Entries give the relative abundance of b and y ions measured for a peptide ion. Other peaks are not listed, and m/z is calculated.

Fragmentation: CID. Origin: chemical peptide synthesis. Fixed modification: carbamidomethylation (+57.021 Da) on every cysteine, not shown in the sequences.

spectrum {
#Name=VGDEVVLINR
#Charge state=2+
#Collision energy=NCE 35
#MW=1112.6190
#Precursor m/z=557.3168
# m/z | norm. int. | annotation
175.119 | 5 | y1
272.124 | 17 | b3
289.162 | 33 | y2
357.237 | 2 | y6++
401.167 | 21 | b4
402.246 | 53 | y3
479.272 | 4 | y8++
500.235 | 46 | b5
507.783 | 3 | y9++
515.330 | 73 | y4
599.304 | 28 | b6
614.398 | 100 | y5
712.388 | 28 | b7
713.467 | 34 | y6
825.472 | 19 | b8
842.509 | 7 | y7
939.515 | 3 | b9
957.536 | 7 | y8
1014.558 | 5 | y9
}

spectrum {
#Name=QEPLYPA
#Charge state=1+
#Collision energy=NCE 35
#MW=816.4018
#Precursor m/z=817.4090
# m/z | norm. int. | annotation
350.171 | 2 | y3
468.245 | 2 | b4
560.308 | 26 | y5
631.309 | 100 | b5
728.361 | 1 | b6
}

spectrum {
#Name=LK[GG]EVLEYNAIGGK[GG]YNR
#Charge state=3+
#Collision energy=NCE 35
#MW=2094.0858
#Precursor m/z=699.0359
# m/z | norm. int. | annotation
243.140 | 2 | b3++
289.162 | 3 | y2
347.685 | 3 | y4++
349.216 | 3 | b5++
356.229 | 5 | b2
376.196 | 3 | y5++
404.707 | 7 | y6++
452.225 | 12 | y3
461.249 | 12 | y7++
485.272 | 5 | b3
495.269 | 2 | b7++
496.767 | 5 | y8++
552.290 | 10 | b8++
553.789 | 4 | y9++
584.340 | 7 | b4
587.809 | 30 | b9++
635.320 | 11 | y10++
644.351 | 5 | b10++
672.862 | 3 | b11++
751.385 | 20 | y5
756.384 | 8 | y12++
805.918 | 4 | y13++
808.406 | 100 | y6
822.441 | 3 | b13++
826.467 | 17 | b6
870.439 | 24 | y14++
903.973 | 5 | b14++
921.490 | 24 | y7
960.994 | 2 | b15++
989.530 | 6 | b7
991.508 | 2 | y15++
992.527 | 7 | y8
1103.573 | 3 | b8
1106.570 | 3 | y9
1174.610 | 17 | b9
1287.694 | 4 | b10
}

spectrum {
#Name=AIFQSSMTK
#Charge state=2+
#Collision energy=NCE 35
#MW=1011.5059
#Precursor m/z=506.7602
# m/z | norm. int. | annotation
185.128 | 17 | b2
248.160 | 5 | y2
277.136 | 2 | y5++
332.197 | 8 | b3
379.201 | 4 | y3
414.700 | 100 | y7++
460.255 | 8 | b4
466.233 | 10 | y4
471.242 | 5 | y8++
547.287 | 6 | b5
553.265 | 25 | y5
634.320 | 2 | b6
681.324 | 20 | y6
765.360 | 3 | b7
828.392 | 82 | y7
866.408 | 5 | b8
}

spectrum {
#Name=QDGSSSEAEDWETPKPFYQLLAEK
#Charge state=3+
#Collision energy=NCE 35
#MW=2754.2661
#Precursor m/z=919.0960
# m/z | norm. int. | annotation
276.155 | 1 | y2
347.193 | 4 | y3
388.146 | 2 | b4
460.277 | 2 | y4
475.178 | 2 | b5
554.805 | 2 | y9++
562.210 | 2 | b6
573.361 | 3 | y5
618.853 | 6 | y10++
667.379 | 17 | y11++
691.253 | 6 | b7
701.419 | 3 | y6
717.903 | 25 | y12++
762.290 | 11 | b8
782.424 | 13 | y13++
824.342 | 8 | b15++
864.483 | 10 | y7
872.868 | 3 | b16++
875.464 | 52 | y14++
891.333 | 14 | b9
932.978 | 30 | y15++
997.499 | 49 | y16++
1006.360 | 4 | b10
1011.551 | 3 | y8
1027.934 | 2 | b18++
1033.017 | 100 | y17++
1091.964 | 3 | b19++
1097.539 | 64 | y18++
1108.604 | 28 | y9
1141.055 | 83 | y19++
1148.506 | 3 | b20++
1184.571 | 56 | y20++
1192.439 | 3 | b11
1205.048 | 3 | b21++
1228.087 | 12 | y21++
1236.699 | 4 | y10
1240.566 | 2 | b22++
1256.598 | 73 | y22++
1305.088 | 9 | b23++
1314.111 | 7 | y23++
1321.481 | 5 | b12
1333.751 | 11 | y11
1422.529 | 2 | b13
1434.799 | 3 | y12
1563.842 | 2 | y13
}

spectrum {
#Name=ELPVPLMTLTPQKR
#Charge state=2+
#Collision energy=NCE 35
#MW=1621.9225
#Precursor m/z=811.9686
# m/z | norm. int. | annotation
340.187 | 3 | b3
439.255 | 3 | b4
487.776 | 3 | y8++
528.325 | 17 | y4
592.845 | 88 | y10++
629.373 | 13 | y5
642.379 | 2 | y11++
690.905 | 100 | y12++
742.457 | 7 | y6
747.447 | 11 | y13++
780.432 | 7 | b7
843.505 | 17 | y7
881.480 | 1 | b8
974.545 | 12 | y8
994.564 | 2 | b9
1087.629 | 2 | y9
1095.612 | 3 | b10
1184.682 | 63 | y10
1283.750 | 2 | y11
1380.803 | 4 | y12
}

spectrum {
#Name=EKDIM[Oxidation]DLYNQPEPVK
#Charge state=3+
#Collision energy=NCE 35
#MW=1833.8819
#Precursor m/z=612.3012
# m/z | norm. int. | annotation
243.632 | 3 | b4++
246.181 | 3 | y2
258.145 | 1 | b2
285.168 | 6 | y5++
343.234 | 11 | y3
349.198 | 1 | y6++
373.172 | 1 | b3
406.219 | 13 | y7++
431.205 | 4 | b7++
472.277 | 4 | y4
486.256 | 3 | b4
487.751 | 9 | y8++
512.736 | 16 | b8++
544.293 | 4 | y9++
569.329 | 100 | y5
601.806 | 11 | y10++
633.787 | 52 | b10++
675.324 | 4 | y11++
682.314 | 4 | b11++
697.388 | 13 | y6
731.866 | 4 | y12++
746.835 | 8 | b12++
748.318 | 6 | b6
789.379 | 3 | y13++
795.361 | 4 | b13++
811.431 | 31 | y7
844.895 | 18 | b14++
853.427 | 4 | y14++
861.402 | 13 | b7
974.494 | 13 | y8
1024.466 | 9 | b8
1138.509 | 4 | b9
1266.567 | 1 | b10
}

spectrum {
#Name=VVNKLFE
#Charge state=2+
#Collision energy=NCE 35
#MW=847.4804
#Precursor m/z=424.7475
# m/z | norm. int. | annotation
148.060 | 7 | y1
199.144 | 29 | b2
295.129 | 9 | y2
313.187 | 2 | b3
351.221 | 2 | b6++
375.213 | 2 | y6++
408.213 | 2 | y3
441.282 | 3 | b4
536.308 | 5 | y4
554.366 | 8 | b5
650.351 | 100 | y5
701.434 | 19 | b6
749.419 | 7 | y6
}

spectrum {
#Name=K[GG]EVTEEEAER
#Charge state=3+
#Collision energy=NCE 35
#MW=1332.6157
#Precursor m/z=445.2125
# m/z | norm. int. | annotation
175.119 | 17 | y1
186.598 | 1 | b2++
188.103 | 2 | y3++
236.132 | 1 | b3++
252.624 | 8 | y4++
286.656 | 8 | b4++
304.162 | 33 | y2
317.146 | 22 | y5++
351.177 | 29 | b5++
372.188 | 18 | b2
375.199 | 100 | y3
381.667 | 9 | y6++
415.698 | 80 | b6++
432.191 | 7 | y7++
471.256 | 53 | b3
480.219 | 72 | b7++
481.725 | 11 | y8++
504.241 | 86 | y4
515.738 | 28 | b8++
546.246 | 13 | y9++
572.304 | 25 | b4
580.259 | 3 | b9++
633.284 | 32 | y5
701.346 | 38 | b5
762.326 | 5 | y6
830.389 | 13 | b6
}

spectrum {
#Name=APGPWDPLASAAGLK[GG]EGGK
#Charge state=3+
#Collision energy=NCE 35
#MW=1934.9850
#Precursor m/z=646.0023
# m/z | norm. int. | annotation
204.134 | 2 | y2
226.119 | 2 | b3
261.156 | 13 | y3
373.214 | 10 | y6++
390.198 | 22 | y4
401.725 | 20 | y7++
437.243 | 32 | y8++
472.762 | 8 | y9++
509.251 | 9 | b5
516.278 | 19 | y10++
551.796 | 10 | y11++
608.338 | 38 | y12++
624.278 | 19 | b6
632.336 | 55 | y5
656.865 | 17 | y13++
714.378 | 8 | y14++
721.330 | 9 | b7
745.420 | 27 | y6
773.904 | 5 | b15++
802.442 | 100 | y7
807.418 | 8 | y15++
834.414 | 29 | b8
838.426 | 6 | b16++
855.944 | 18 | y16++
866.936 | 3 | b17++
873.479 | 46 | y8
884.455 | 31 | y17++
895.447 | 4 | b18++
905.452 | 28 | b9
932.981 | 2 | y18++
944.516 | 8 | y9
992.484 | 10 | b10
1031.548 | 9 | y10
1063.521 | 14 | b11
1102.585 | 3 | y11
1134.558 | 7 | b12
1191.579 | 10 | b13
1304.663 | 5 | b14
1312.722 | 1 | y13
}